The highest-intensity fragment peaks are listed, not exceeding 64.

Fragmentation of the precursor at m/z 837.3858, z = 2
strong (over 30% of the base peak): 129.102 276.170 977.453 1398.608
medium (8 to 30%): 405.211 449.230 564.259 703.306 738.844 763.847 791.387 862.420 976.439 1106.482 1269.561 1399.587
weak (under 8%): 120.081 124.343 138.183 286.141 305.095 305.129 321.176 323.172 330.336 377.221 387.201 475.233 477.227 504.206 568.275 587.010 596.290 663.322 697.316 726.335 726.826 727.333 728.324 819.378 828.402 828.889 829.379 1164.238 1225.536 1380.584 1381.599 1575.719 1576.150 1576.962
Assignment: FKEYEDAQVDQSSK (confidence 99%)
Modifications: none | Elemental formula: C72H108N18O28 | Calculated mass: 1672.7580 Da | Error: -0.6 ppm | Matched intensity: 71% | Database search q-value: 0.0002 | Protein match: Ubiquitin carboxyl-terminal hydrolase (PSYICH_LOCUS5605, A0A9P0CRN2) | Protein positions: 363-376 | Precursor neutral mass: 1672.757 Da
What each peak is: 321.18 = y3 | 449.23 = y4 | 564.26 = y5 | 663.32 = y6 | 791.39 = y7 | 862.42 = y8 | 977.45 = y9 | 1106.48 = y10 | 1269.56 = y11 | 1398.61 = y12 | 763.85 = y13++ | 276.17 = b2 | 405.21 = b3 | 568.28 = b4 | 697.32 = b5 | 1225.54 = b10 | 129.10 = y1-H2O | 1380.58 = y12-H2O | 387.20 = b3-H2O | 377.22 = a3 | 120.08 = F immonium | 1381.60 = y12-H2O iso1

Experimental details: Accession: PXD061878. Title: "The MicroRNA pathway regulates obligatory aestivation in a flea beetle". Taxon: Psylliodes chrysocephalus. The sample: material: whole body, adult females (pool of 4). The enzyme used for digestion was trypsin. MS/MS on Q Exactive, fragmentation by HCD.